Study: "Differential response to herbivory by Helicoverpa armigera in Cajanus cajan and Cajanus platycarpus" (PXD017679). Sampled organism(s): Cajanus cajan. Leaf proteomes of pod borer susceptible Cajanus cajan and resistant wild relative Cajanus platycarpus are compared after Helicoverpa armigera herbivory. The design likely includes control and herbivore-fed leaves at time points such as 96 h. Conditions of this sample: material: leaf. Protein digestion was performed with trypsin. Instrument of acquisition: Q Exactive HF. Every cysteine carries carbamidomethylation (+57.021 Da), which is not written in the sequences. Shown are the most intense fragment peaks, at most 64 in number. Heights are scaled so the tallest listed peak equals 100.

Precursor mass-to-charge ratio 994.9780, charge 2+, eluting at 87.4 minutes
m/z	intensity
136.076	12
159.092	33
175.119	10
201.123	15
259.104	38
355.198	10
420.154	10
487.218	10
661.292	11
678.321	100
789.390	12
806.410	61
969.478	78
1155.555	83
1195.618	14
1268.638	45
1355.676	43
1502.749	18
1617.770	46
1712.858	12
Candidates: {"SNGIDFSLWYKPENYR": "99%"}
Monoisotopic mass: 1987.9428 Da
Precursor mass error: -0.7 ppm
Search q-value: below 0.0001
Organism: Cajanus cajan
Neutral mass: 1987.941 Da
Order not fixed by the main ion series: S1-G3, P12-Y15
Explained peaks: 175.119 is y1, 678.321 is y5, 806.410 is y6, 969.478 is y7, 1155.555 is y8, 1268.638 is y9, 1355.676 is y10, 1502.749 is y11, 1617.770 is y12, 259.104 is b3, 487.218 is b5, 661.292 is y5-17, 789.390 is y6-17, 1712.858 is y13-18, 201.123 is int(SL), 355.198 is int(KPE), 136.076 is immonium Y, 159.092 is immonium W